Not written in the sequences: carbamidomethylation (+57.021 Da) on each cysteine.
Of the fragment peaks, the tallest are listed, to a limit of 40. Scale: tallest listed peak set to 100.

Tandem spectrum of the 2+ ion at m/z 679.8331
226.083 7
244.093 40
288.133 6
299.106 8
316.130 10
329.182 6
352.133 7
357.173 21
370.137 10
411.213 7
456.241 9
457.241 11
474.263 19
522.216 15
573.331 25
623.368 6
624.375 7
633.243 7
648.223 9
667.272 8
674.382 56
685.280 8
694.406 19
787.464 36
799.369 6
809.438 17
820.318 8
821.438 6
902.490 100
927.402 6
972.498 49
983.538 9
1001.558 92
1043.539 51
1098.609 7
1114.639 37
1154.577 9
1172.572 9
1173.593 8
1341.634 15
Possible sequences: {"WEAYDATYLVK": 0.99}
PTMs: none; Monoisotopic mass: 1357.6554 Da; Cleavages seen: 6 of 10; From protein: S-formylglutathione hydrolase (ESD, Q08E20); Residues: 199-209; Organism: Bos taurus
Explained peaks: y5 (623.368), y6 (694.406), y7 (809.438), y8 (972.498), y9 (1043.539), y10 (1172.572), b2 (316.130), y10-H2O (1154.577), a2 (288.133)

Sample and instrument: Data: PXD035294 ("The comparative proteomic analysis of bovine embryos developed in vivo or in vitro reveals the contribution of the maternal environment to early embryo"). Material from Bos taurus was analysed. The study compares the proteome of bovine embryos developed in vivo (recovered from superovulated, inseminated donors) with embryos produced in vitro, to assess the maternal contribution to early development. Pools of 4 grade-1 embryos at five stages (4-6 cell, 8-12 cell, morula, compact morula, blastocyst) were analysed by label-free quantitative nanoLC-MS/MS, with 3-4 pools per origin and stage. The protein sample was treated with trypsin for digestion. Instrument for these spectra: timsTOF.